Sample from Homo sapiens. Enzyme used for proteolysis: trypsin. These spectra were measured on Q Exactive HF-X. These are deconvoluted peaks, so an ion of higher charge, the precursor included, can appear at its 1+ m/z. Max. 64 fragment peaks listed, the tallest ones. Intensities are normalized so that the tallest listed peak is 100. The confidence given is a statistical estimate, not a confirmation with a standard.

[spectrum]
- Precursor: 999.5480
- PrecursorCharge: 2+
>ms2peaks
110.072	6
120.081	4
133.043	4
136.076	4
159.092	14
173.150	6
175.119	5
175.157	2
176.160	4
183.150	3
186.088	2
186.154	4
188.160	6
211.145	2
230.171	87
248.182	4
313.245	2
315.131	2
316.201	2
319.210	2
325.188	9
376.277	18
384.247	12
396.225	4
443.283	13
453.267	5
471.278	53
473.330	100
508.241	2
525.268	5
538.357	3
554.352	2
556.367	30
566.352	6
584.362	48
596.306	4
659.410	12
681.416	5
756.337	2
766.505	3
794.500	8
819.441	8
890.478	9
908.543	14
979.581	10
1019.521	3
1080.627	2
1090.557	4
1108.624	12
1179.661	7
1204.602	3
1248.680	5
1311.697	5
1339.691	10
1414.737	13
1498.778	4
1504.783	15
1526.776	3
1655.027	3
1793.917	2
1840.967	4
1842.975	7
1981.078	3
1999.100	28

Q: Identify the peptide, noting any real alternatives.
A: [TMT6plex]-PGSLPLNAEAC[Carbamidomethyl]WPK[TMT6plex] - near certain, 99%

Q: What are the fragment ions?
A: 133.043 immonium C(cam), 159.092 immonium W, 183.150 int(LP-CO), 186.088 int(NA), 211.145 int(LP), 230.171 cleaved tag, 315.131 int(NAE), 325.188 int(PLN), 376.277 y1, 384.247 b2, 396.225 int(PLNA), 443.283 a3, 453.267 b3-H2O, 471.278 b3, 473.330 y2, 525.268 int(PLNAE), 556.367 a4, 566.352 b4-H2O, 584.362 b4, 596.306 int(PLNAEA), 659.410 y3, 681.416 b5, 766.505 a6, 794.500 b6, 819.441 y4, 890.478 y5, 908.543 b7, 979.581 b8, 1019.521 y6, 1080.627 a9, 1090.557 y7, 1108.624 b9, 1179.661 b10, 1204.602 y8, 1311.697 a11, 1339.691 b11, 1414.737 y10

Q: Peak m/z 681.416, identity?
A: The peak at m/z 681.416 is assigned to b5, which represents the first 5 residues (PGSLP), charge 1+.

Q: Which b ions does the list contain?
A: b2, b3, b4, b5, b6, b7, b8, b9, b10 and b11.